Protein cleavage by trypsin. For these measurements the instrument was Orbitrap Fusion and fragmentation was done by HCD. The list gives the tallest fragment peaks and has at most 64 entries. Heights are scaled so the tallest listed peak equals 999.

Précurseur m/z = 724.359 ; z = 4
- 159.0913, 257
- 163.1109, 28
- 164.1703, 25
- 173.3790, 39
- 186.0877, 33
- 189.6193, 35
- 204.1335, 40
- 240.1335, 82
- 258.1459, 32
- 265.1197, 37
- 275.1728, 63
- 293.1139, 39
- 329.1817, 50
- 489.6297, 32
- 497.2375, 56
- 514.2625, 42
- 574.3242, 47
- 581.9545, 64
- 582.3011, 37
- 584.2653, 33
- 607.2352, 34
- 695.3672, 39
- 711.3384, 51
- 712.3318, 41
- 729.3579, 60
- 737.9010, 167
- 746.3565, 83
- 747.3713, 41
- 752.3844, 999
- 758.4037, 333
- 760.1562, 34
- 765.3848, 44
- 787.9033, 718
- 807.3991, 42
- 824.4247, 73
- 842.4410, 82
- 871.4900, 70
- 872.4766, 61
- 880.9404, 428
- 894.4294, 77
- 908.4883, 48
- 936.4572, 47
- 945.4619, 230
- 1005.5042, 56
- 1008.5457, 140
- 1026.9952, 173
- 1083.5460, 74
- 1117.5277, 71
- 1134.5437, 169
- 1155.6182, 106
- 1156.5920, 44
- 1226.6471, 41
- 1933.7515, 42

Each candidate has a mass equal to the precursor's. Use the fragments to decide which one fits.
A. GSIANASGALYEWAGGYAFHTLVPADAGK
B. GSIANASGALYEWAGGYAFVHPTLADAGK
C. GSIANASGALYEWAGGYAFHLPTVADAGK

C = GSIANASGALYEWAGGYAFHLPTVADAGK. Matched b and y ion counts: 21 for A, 21 for B and 23 for C.

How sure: 99%
Matched peaks: 204.1335 (y2), 275.1728 (y3), 758.4037 (y8), 871.4900 (y9), 1008.5457 (y10), 1155.6182 (y11), 1226.6471 (y12), 695.3672 (y13^2), 752.3844 (y15^2), 787.9033 (y16^2), 880.9404 (y17^2), 945.4619 (y18^2), 1026.9952 (y19^2), 1083.5460 (y20^2), 765.3848 (y22^3), 258.1459 (b3), 329.1817 (b4), 514.2625 (b6), 729.3579 (b9), 842.4410 (b10), 1005.5042 (b11), 1134.5437 (b12), 1117.5277 (b22^2), 936.4572 (y18-18^2), 240.1335 (b3-18), 497.2375 (b6-17), 584.2653 (b7-17), 711.3384 (b9-18), 712.3318 (b9-17), 824.4247 (b10-18), 186.0877 (int AN), 265.1197 (int YE-28), 293.1139 (int YE), 159.0913 (immonium W)